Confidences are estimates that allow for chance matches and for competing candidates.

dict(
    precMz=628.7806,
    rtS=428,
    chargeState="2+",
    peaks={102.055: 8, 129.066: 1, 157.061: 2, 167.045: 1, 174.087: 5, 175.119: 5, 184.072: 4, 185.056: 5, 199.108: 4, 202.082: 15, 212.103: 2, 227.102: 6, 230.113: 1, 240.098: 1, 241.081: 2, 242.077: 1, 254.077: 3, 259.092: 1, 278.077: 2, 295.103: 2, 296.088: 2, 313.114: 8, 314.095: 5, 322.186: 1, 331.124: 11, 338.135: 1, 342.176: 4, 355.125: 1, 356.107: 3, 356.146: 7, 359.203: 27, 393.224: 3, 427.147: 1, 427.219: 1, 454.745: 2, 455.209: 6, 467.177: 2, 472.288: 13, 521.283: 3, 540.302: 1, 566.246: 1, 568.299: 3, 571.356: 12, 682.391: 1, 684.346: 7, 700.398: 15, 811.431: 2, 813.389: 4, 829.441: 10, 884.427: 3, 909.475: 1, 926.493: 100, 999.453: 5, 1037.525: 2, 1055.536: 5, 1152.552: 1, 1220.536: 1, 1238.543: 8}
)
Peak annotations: 102.06: imm E; 175.12: y1; 230.11: a2; 240.10: b2-H2O; 241.08: b2-NH3; 322.19: y2; 355.13: b3-H2O; 356.11: b3-NH3; 393.22: y3; 427.15: b4-NH3; 521.28: y4; 684.35: y5; 813.39: y6; 884.43: y7; 999.45: y8
Best hit: QEDAEYQAFR
Certainty: probable
Formula: C54H77N15O20
Error: -0.2 ppm
Explained intensity: 14%
Backbone bonds with an ion: 8 of 9
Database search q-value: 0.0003
Precursor neutral mass: 1255.547 Da

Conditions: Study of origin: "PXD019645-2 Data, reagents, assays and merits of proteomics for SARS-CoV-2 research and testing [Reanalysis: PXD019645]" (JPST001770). Peptides were generated by digestion with trypsin. MS/MS acquired on Orbitrap Fusion Lumos.